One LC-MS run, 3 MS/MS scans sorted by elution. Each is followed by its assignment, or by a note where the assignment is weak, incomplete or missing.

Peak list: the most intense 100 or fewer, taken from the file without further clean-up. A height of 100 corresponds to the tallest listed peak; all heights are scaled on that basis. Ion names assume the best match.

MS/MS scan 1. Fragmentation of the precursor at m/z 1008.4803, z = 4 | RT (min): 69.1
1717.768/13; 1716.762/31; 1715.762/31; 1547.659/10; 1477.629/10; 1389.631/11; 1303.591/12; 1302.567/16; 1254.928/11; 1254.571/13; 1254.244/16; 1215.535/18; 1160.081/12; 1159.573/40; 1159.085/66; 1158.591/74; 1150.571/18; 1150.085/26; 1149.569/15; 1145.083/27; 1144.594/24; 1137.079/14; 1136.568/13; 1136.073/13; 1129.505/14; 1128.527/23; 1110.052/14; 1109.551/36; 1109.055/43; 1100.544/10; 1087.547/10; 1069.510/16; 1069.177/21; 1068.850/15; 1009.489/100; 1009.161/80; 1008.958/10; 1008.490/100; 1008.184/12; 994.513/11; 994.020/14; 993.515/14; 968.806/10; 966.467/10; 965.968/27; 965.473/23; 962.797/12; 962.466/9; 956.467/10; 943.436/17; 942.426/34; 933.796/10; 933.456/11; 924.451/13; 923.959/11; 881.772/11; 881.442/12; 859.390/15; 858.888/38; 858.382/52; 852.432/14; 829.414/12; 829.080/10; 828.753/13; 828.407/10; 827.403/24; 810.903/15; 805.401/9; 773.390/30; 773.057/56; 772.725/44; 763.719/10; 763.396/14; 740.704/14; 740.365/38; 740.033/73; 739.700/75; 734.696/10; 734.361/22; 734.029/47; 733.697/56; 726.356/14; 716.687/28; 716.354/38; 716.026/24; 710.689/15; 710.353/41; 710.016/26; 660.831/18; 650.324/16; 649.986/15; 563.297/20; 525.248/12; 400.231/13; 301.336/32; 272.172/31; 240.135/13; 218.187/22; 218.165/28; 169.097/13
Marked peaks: no assignments
First choice: unknown

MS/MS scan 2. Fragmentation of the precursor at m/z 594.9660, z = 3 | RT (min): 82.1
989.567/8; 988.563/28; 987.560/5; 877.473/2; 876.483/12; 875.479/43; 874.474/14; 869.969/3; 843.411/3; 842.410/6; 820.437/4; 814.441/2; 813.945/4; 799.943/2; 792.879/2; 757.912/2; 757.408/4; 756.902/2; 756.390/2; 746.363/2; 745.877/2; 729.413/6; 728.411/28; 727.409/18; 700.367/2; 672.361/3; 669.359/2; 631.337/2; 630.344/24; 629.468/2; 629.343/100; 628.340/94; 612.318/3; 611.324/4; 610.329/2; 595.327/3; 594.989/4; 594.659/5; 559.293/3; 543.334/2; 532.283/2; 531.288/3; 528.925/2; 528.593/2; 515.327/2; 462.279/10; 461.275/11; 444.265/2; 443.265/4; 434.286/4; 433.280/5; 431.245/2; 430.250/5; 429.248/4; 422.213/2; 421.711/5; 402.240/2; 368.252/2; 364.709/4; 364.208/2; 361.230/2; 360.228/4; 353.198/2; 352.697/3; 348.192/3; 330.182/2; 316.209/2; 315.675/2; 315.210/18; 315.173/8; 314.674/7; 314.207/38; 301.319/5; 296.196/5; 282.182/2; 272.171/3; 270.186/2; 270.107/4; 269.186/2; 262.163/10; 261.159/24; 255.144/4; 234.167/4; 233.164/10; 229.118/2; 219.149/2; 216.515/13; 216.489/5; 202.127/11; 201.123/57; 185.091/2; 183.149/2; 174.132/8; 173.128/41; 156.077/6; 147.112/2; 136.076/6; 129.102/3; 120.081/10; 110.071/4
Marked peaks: no assignments
First choice: no reliable match

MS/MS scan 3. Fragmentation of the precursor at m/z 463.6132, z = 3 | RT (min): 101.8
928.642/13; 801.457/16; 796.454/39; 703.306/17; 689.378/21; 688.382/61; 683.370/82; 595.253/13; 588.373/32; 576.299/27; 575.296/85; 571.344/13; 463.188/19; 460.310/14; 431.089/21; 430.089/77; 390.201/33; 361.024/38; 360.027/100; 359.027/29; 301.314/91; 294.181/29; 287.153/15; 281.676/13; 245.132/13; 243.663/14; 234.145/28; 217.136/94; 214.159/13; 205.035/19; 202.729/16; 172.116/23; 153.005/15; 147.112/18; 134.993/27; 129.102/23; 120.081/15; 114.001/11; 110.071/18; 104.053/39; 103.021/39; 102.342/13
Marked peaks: 147.112 [y1 +K], 234.145 [y2 +S], 460.310 [y4 +II], 588.373 [y5 +Q], 575.296 [b5], 688.382 [b6 +I], 801.457 [b7 +I], 129.102 [y1-H2O], 571.344 [y5-NH3], 287.153 [b2-NH3], 120.081 [imm. F], 576.299 [b5 M+1]
First choice: FRVGDIIQIISK
Est. probability: 95%
Protein's organism: Mus musculus

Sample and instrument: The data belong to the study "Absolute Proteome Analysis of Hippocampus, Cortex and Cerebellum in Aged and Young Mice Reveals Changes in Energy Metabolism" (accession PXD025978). This sample is of Mus musculus origin. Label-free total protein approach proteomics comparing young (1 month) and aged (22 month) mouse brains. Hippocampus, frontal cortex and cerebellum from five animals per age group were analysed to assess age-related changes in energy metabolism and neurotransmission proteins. Recorded for this sample: strain: C57BL/10J; extract: SDS lysate, MED FASP LysC and trypsin digest. The digesting enzyme was trypsin. These are HCD spectra acquired on Q Exactive HF.